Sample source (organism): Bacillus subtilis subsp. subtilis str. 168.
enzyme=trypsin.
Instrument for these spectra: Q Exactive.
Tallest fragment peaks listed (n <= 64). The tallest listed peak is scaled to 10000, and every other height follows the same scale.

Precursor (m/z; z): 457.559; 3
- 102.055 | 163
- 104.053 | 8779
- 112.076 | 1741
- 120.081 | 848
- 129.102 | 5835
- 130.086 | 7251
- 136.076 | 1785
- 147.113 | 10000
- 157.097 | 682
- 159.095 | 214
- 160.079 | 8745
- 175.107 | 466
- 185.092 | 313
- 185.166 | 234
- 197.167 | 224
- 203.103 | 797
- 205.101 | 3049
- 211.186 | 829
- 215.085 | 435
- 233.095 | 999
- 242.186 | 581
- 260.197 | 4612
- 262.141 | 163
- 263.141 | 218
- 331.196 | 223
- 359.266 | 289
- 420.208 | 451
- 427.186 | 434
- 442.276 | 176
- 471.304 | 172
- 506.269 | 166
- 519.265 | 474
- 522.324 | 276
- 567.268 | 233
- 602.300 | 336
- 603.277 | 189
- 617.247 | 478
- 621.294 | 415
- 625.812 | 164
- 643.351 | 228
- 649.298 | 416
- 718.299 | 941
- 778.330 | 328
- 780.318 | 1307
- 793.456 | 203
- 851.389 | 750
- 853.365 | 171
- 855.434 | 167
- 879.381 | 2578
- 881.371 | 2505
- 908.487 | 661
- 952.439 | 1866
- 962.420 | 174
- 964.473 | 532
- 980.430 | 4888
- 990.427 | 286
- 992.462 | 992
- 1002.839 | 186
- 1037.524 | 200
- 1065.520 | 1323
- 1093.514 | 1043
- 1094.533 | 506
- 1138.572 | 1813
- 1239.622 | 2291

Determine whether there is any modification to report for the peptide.
No modifications to list.

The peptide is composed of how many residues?
It has 11 residues.

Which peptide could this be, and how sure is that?
MTTEDRDYVIK (prob. 99%)

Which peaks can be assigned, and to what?
102.06 = imm(E), 104.05 = imm(M), 129.10 = y1-H2O, 130.09 = y1-NH3, 136.08 = imm(Y), 147.11 = y1, 175.11 = int TT-CO, 185.09 = int TT-H2O, 203.10 = int TT, 205.10 = a2, 215.09 = b2-H2O, 233.10 = b2, 242.19 = y2-H2O, 260.20 = y2, 263.14 = int YV, 359.27 = y3, 519.27 = y8++, 522.32 = y4, 793.46 = y6, 908.49 = y7, 1037.52 = y8, 1138.57 = y9, 1239.62 = y10

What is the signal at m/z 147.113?
m/z 147.113: y1, the last residue (K), charge 1+.

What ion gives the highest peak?
Assignment for m/z 147.113: y1, i.e. the last residue (K), charge 1+.